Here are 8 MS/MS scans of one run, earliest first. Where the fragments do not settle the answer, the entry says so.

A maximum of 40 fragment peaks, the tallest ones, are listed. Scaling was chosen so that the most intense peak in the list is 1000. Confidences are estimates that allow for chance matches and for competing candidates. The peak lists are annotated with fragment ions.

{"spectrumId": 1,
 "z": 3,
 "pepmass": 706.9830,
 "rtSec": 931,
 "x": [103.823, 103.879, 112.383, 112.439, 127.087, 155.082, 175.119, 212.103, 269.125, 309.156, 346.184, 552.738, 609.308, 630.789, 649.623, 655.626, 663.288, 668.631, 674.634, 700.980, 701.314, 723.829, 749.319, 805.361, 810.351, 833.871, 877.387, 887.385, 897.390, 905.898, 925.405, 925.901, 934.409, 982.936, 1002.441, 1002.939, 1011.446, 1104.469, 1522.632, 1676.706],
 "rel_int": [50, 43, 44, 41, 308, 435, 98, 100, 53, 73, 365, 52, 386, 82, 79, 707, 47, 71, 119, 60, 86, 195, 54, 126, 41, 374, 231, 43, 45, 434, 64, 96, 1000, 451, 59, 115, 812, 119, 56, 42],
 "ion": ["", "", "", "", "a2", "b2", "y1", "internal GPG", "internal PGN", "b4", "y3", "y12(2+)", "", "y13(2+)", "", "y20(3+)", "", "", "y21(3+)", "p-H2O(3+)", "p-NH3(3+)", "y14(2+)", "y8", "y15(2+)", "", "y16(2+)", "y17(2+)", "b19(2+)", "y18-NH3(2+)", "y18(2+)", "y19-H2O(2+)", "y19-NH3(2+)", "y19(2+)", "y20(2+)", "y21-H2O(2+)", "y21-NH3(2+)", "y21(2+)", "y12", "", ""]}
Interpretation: PGPGGSGYWRPGNSGSGSDGNR (prob. 99%)
Peptide ends: one end was not made by the enzyme; Order taken from the database: P11-S14, G15-D19, G20-N21

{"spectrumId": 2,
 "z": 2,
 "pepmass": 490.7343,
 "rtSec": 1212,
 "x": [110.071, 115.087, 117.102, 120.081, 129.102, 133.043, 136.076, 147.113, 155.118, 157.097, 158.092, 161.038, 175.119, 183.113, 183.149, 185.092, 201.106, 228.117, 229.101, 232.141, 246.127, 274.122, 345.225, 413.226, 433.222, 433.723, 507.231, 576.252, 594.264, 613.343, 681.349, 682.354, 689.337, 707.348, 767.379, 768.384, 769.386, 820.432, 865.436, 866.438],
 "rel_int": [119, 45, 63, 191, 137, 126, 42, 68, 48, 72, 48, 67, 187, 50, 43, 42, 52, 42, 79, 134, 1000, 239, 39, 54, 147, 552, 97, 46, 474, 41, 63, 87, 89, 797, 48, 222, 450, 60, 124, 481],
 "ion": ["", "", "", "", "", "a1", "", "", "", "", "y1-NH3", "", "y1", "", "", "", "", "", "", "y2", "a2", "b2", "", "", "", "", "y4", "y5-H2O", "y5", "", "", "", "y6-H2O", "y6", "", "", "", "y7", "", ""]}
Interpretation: C[Carbamidomethyl]IISGW[Dioxidation]GR (prob. 90%)
Protein match: Complement factor I (Cfi, Q61129); Order taken from the database: G5-W6

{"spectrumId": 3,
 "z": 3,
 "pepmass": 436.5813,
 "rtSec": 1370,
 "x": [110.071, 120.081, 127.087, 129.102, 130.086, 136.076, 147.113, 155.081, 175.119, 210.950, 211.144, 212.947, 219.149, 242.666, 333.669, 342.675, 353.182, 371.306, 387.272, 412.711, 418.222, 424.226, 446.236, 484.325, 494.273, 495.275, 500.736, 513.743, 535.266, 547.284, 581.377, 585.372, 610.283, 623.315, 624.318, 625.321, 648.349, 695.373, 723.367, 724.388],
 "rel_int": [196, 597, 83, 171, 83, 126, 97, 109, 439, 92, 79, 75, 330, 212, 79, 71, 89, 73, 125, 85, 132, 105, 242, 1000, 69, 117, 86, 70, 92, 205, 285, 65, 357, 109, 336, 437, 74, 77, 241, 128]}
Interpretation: unassigned

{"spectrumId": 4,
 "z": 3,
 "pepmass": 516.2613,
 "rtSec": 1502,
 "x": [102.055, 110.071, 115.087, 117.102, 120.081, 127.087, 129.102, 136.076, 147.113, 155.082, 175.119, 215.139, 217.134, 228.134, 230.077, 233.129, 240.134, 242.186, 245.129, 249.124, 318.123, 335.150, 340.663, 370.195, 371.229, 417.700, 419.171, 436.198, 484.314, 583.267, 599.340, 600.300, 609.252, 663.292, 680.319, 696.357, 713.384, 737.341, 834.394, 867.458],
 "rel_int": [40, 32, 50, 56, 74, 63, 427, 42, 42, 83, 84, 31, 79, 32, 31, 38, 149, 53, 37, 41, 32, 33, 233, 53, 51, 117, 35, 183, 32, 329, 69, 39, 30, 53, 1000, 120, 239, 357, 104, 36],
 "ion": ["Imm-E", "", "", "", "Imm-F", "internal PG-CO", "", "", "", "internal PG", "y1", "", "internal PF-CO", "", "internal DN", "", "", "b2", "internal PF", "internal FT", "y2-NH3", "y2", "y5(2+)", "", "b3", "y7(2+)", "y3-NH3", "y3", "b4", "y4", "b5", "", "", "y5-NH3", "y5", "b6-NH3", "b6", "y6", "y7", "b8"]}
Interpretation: LKELDNPGPFTC[Carbamidomethyl]R (prob. 98%)
Protein match: Alpha-1B-glycoprotein (A1bg, Q19LI2); Peptide ends: one end was not made by the enzyme; Order taken from the database: L1-K2

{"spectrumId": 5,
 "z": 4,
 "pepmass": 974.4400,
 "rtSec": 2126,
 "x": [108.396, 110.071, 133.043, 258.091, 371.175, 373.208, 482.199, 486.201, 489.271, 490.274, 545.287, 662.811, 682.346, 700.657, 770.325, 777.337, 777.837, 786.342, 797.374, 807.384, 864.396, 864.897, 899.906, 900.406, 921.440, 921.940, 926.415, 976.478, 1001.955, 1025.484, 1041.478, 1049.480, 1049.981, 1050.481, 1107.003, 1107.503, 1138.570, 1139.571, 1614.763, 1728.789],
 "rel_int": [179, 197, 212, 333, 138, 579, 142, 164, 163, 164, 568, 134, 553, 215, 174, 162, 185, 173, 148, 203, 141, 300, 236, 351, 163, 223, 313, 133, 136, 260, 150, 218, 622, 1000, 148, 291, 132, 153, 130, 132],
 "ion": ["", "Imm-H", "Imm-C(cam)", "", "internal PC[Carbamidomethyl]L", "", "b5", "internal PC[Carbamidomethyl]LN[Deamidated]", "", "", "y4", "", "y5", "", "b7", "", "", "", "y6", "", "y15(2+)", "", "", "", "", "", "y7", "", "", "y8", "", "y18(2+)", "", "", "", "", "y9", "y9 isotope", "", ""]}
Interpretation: GSEAHC[Carbamidomethyl]KPVASQAC[Carbamidomethyl]SINPC[Carbamidomethyl]LN[Deamidated]GGSC[Carbamidomethyl]LLVEDHPLC[Carbamidomethyl]R (prob. 60%)

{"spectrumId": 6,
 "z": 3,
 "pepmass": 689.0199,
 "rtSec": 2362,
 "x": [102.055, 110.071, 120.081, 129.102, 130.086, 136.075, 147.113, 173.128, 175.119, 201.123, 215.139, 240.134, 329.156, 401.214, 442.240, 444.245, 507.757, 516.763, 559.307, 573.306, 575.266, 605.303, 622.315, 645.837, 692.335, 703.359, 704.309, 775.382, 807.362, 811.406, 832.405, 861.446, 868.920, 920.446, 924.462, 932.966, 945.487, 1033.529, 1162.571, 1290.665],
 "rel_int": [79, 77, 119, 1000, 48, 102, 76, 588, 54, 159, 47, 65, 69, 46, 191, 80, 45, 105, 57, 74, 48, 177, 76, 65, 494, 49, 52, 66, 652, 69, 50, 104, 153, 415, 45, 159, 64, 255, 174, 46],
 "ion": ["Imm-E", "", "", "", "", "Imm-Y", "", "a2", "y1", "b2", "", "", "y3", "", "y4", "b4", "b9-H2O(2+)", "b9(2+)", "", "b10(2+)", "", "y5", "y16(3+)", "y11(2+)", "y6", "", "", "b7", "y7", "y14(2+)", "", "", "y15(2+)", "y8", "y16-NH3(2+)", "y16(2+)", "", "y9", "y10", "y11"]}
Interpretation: SLKDTTEKELLDSYID[Dehydrated]GR (prob. 85%)
Protein match: Prothrombin (F2, P19221); Order taken from the database: S1-L2, T5-E7, D16-G17

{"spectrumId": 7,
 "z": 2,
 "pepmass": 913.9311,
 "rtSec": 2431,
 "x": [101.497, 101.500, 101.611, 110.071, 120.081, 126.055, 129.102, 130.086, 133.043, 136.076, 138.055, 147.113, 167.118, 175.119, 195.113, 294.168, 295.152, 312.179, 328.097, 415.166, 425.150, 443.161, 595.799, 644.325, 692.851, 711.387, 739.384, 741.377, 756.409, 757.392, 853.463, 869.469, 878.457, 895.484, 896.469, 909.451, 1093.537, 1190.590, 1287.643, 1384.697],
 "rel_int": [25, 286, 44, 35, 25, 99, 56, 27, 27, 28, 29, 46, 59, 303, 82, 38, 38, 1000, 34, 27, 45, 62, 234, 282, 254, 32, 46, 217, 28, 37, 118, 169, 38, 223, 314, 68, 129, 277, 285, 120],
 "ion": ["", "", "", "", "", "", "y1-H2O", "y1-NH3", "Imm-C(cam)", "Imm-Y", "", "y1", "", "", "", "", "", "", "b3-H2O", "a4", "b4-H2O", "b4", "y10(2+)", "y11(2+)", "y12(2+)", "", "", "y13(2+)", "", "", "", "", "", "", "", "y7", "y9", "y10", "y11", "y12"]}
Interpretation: C[Pyro-carbamidomethyl]TTPPPPPSPTYQC[Carbamidomethyl]LK (prob. 40%)

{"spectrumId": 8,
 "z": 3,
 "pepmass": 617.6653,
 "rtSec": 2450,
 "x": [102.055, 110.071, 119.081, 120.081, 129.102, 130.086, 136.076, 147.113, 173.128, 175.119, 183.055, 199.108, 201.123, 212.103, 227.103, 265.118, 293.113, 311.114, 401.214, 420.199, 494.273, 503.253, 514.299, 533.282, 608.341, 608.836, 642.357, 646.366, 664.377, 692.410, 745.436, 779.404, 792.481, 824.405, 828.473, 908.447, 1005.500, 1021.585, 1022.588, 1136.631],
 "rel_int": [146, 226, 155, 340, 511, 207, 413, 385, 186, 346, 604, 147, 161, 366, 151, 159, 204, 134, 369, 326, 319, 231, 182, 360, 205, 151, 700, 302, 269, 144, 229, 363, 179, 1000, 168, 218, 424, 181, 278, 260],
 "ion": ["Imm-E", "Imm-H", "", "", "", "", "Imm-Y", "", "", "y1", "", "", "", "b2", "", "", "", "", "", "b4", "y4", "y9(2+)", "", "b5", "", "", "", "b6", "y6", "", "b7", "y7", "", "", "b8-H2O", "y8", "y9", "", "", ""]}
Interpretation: [Delta:H(2)C(2)]-QGAHIIVTPEDGIYGVR (prob. 90%)
Protein match: Pantetheinase (Vnn1, Q9Z0K8); Order taken from the database: Q1-G2, A3-H4, G12-I13, Y14-V16

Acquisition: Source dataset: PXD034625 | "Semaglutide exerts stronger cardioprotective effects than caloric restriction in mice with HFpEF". In terms of species, the sample is from Mus musculus. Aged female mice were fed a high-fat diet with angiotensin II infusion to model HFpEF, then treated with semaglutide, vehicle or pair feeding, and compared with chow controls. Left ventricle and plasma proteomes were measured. Sample conditions: material: blood plasma. Proteins were subjected to digestion with trypsin. Fragmentation mode: HCD.